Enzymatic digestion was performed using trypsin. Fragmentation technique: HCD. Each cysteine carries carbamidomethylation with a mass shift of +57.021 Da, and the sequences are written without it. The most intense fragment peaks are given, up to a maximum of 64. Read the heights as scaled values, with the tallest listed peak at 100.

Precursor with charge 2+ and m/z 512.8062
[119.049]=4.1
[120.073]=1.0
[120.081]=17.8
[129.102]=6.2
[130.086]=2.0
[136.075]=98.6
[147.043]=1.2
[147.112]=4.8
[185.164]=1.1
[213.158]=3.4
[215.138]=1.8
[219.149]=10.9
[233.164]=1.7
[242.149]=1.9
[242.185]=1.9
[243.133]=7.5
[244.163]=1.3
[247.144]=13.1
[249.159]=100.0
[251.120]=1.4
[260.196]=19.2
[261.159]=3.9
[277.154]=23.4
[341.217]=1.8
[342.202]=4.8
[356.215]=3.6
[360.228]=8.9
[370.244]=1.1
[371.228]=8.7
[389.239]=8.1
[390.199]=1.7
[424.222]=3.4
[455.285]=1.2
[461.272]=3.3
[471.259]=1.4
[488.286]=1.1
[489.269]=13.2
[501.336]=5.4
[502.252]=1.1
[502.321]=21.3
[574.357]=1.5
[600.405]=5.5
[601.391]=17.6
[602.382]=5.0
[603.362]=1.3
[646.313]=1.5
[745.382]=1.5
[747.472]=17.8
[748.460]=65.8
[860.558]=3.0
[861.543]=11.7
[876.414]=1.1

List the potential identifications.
{"YLFVLQ(+0.98)LK": "99%"}

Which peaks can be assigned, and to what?
y1	147.112
y2	260.196
y3	389.239
y4	502.321
y5	601.391
y6	748.460
y7	861.543
b2	277.154
b3	424.222
y1-18	129.102
y1-17	130.086
y2-18	242.185
y3-18	371.228
a2	249.159
internal VL-28	185.164
internal VL	213.158
internal LQ(+0.98)-28	215.138
internal FV-28	219.149
internal LF-28	233.164
internal LQ(+0.98)	243.133
internal FV	247.144
internal LF	261.159
internal VLQ(+0.98)	342.202
internal LQ(+0.98)L	356.215
internal LFV	360.228
internal VLQ(+0.98)L	455.285
internal FVLQ(+0.98)	489.269
imm(F)	120.081
imm(Y)	136.075

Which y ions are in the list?
y1, y2, y3, y4, y5, y6 and y7.

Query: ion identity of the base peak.
m/z 249.159 is identified as a2, representing the first 2 residues (YL), charge 1+, minus CO.

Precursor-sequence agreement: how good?
The error is -2.6 ppm relative to the theoretical m/z of 512.8075.

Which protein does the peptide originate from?
Band 4.1-like protein 5 (EPB41L5, Q9HCM4), residues 137 to 144.